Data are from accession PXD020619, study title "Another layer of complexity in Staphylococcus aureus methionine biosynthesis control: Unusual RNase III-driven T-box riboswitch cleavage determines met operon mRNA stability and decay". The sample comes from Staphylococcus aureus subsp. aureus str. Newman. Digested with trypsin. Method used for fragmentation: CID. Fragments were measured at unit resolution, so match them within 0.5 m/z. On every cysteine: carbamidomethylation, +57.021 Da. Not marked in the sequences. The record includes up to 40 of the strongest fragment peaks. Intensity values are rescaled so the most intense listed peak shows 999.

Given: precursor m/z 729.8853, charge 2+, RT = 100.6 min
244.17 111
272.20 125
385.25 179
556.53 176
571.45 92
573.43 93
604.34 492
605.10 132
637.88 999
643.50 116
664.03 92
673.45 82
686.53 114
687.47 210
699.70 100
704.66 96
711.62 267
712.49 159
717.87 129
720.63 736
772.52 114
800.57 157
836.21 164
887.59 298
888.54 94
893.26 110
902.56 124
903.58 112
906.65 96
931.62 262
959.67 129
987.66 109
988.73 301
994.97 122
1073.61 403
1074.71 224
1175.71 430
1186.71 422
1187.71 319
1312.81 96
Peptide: LAVN[Deamidated]EMLNAIQNK, confident, 98%
Chemical formula: C62H107N17O21S | Calculated mass: 1457.7548 Da | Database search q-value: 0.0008 | Protein: Protein/nucleic acid deglycase HchA (hchA, A6QEK3) | Species: Staphylococcus aureus | Measured neutral mass: 1457.756 Da | Residues whose order the peaks leave open: N4-E5, A9-N12
Fragment ions:
* 244.17 = y2-NH3
* 556.53 = y5-NH3
* 573.43 = y5
* 637.88 = y11 2+
* 673.45 = y12 2+
* 687.47 = y6
* 720.63 = p-H2O 2+
* 772.52 = b7
* 800.57 = y7
* 931.62 = y8
* 1175.71 = y10
* 1312.81 = b12